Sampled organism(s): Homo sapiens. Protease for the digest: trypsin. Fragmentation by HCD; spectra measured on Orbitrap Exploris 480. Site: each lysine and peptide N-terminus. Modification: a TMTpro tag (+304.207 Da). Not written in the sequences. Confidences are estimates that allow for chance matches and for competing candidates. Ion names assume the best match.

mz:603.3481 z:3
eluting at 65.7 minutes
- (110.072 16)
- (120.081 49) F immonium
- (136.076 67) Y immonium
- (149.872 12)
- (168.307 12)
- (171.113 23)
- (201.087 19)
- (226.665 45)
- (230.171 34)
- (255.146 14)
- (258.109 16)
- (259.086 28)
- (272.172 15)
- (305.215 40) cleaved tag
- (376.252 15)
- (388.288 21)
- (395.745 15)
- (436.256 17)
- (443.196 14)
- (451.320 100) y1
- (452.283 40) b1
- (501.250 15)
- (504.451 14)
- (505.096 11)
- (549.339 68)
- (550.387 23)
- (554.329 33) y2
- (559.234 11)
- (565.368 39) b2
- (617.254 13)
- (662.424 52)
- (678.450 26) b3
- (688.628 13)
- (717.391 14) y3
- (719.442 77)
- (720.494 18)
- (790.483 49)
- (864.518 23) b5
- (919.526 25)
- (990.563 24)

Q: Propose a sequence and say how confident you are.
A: FLLADNLYCK [almost certain, 99%]

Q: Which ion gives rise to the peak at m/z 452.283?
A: Peak at m/z 452.283, assigned b1: the first residue (F), charge 1+.

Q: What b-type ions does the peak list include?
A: b1, b2, b3 and b5.